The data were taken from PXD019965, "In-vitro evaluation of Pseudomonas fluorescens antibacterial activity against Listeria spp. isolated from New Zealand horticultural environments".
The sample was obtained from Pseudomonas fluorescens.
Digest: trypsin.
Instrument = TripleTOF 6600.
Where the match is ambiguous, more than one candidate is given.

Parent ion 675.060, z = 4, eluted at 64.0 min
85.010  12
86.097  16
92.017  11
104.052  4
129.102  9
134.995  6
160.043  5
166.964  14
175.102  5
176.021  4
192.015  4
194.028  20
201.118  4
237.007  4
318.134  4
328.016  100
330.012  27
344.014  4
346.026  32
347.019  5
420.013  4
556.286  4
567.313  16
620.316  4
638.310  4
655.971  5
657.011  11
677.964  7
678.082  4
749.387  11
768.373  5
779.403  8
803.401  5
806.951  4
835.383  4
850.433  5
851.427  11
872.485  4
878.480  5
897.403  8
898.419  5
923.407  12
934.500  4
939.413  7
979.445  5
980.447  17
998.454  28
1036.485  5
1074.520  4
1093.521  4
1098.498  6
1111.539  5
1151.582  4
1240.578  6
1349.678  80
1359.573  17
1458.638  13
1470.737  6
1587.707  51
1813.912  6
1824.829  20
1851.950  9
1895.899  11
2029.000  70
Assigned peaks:
86.10 → L/I immonium
768.37 → b7
835.38 → b15-NH3 2+
851.43 → y7
897.40 → b8
980.45 → b9-H2O
998.45 → b9
1093.52 → b10-H2O
1098.50 → y9
1111.54 → b10
1359.57 → y11
1458.64 → y12
Best match: ADIHPAYETIQVTC[+57.0215]SC[+57.0215]GNKFETR, very likely
Calculated monoisotopic mass: 2696.2323 Da
Share of listed intensity explained: 16%
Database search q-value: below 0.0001
Source protein: Large ribosomal subunit protein bL31 (rpmE, A0A379I6B0)
Protein's organism: Pseudomonas fluorescens
Order taken from the database: A1-Y7, T13-C14, S15-C16, G17-R23